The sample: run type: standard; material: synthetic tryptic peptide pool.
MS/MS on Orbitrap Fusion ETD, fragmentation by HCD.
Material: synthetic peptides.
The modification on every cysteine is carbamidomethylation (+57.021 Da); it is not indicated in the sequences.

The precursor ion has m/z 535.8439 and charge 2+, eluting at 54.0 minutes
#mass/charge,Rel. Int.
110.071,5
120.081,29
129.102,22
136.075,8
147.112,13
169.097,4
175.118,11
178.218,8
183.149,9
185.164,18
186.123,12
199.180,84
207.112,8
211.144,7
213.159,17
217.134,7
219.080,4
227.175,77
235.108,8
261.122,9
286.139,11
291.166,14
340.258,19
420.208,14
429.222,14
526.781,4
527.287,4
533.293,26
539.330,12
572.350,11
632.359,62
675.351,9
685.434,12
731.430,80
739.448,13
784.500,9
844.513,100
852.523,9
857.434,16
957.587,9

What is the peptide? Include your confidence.
1. LLIVVLESGK (99%)

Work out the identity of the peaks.
- y1, 147.112
- y3, 291.166
- y4, 420.208
- y5, 533.293
- y6, 632.359
- y7, 731.430
- y8, 844.513
- y9, 957.587
- b2, 227.175
- b3, 340.258
- y1-H2O, 129.102
- y2-H2O, 186.123
- a2, 199.180
- int(IV-CO), 185.164
- int(IV), 213.159

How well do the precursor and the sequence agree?
A theoretical m/z of 535.8446 puts the error at -1.4 ppm.

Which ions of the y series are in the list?
y1, y3, y4, y5, y6, y7, y8 and y9.

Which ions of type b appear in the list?
b2 and b3.